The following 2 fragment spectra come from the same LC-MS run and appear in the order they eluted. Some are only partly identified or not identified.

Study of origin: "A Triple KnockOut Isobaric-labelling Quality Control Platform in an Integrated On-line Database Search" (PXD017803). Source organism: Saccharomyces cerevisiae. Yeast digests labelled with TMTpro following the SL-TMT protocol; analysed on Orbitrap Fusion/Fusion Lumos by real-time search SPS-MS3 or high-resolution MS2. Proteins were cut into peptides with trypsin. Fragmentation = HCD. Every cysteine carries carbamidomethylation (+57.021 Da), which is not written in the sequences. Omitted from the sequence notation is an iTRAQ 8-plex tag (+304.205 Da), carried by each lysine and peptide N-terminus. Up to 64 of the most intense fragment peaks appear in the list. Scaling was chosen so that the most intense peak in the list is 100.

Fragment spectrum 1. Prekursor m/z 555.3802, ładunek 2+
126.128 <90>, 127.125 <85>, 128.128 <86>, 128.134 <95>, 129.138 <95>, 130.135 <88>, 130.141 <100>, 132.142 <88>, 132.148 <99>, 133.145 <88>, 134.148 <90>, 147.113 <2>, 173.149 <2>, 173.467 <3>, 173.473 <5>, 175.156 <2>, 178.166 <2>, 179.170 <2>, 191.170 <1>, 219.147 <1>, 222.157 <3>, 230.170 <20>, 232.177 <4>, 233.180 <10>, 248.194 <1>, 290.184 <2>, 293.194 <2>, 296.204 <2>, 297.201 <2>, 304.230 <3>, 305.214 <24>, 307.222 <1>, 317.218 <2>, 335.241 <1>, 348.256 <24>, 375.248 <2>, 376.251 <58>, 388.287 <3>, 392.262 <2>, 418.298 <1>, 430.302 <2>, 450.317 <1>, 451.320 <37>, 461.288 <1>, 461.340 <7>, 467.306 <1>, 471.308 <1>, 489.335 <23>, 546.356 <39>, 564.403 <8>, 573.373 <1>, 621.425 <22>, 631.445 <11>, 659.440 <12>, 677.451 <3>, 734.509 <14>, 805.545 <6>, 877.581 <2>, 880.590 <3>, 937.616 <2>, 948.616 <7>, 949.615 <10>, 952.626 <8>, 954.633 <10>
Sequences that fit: unassigned
Neutral mass: 1108.746 Da

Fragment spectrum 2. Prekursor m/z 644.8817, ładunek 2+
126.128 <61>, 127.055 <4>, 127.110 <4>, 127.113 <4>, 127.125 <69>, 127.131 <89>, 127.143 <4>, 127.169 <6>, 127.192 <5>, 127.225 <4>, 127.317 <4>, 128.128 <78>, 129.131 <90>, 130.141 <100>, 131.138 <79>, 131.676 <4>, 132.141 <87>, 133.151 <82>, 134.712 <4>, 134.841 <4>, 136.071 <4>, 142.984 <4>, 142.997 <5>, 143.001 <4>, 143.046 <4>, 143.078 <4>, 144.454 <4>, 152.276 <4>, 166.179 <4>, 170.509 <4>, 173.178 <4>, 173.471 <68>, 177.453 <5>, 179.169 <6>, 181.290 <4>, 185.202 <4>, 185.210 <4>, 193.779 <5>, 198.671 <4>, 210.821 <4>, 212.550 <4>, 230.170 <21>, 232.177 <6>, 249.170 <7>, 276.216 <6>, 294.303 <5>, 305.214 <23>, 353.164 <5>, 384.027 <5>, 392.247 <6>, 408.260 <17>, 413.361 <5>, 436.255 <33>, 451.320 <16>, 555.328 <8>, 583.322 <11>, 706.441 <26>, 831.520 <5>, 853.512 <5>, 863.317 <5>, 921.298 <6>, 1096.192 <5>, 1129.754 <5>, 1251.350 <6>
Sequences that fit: no reliable match
Neutral mass: 1287.749 Da